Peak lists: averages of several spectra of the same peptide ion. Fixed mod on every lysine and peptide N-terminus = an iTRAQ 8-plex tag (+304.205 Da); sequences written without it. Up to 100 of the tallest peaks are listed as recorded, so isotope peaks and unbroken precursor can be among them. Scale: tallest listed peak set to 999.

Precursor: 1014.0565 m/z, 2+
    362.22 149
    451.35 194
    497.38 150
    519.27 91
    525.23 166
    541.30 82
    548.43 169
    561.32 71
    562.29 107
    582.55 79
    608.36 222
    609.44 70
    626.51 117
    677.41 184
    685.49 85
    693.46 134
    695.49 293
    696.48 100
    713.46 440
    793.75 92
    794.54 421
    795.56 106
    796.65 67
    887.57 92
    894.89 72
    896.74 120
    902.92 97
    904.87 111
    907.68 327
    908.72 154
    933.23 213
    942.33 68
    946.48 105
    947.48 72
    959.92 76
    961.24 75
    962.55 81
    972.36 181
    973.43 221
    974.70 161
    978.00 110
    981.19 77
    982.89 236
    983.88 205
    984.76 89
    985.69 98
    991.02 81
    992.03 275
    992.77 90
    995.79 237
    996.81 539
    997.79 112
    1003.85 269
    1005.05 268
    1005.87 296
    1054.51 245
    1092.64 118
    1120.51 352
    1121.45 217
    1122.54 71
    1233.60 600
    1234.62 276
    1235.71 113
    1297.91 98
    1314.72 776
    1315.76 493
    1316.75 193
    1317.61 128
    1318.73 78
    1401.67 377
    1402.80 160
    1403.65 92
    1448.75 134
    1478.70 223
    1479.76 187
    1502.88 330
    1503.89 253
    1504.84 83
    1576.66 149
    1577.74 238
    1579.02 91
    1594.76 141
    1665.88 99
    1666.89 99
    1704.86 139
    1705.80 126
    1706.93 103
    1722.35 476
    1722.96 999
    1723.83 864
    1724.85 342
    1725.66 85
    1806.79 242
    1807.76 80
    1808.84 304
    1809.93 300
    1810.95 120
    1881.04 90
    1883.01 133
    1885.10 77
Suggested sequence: GYTSPYFITNQK
Confidence in the match: 99%
Intensity explained: 41%
Source protein: Chaperonin CPN60, mitochondrial (CPN60, P29197)
Residues: 228-239
Stretches of unproven order: P5-Y6
Peak identities: 451.35 y(1); 693.46 y(3); 794.54 y(4); 907.68 y(5); 1054.51 y(6); 1314.72 y(8); 1401.67 y(9); 1502.88 y(10); 1665.88 y(11); 362.22 b(1); 525.23 b(2); 626.51 b(3); 713.46 b(4); 973.43 b(6); 1120.51 b(7); 1233.60 b(8); 1448.75 b(10); 1576.66 b(11); 561.32 y(2)-H2O; 562.29 y(2)-NH3; 608.36 b(3)-H2O; 695.49 b(4)-H2O; 497.38 a(2); 685.49 a(4); 696.48 b(4)-H2O isotope; 795.56 y(4) isotope; 908.72 y(5) isotope; 1121.45 b(7) isotope; 1234.62 b(8) isotope; 1315.76 y(8) isotope; 1402.80 y(9) isotope; 1503.89 y(10) isotope; 1666.89 y(11) isotope

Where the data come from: The biological source of the sample is Arabidopsis thaliana. Precursor fragmentation: CID. Low-resolution MS/MS; allow 0.5 m/z on fragment masses.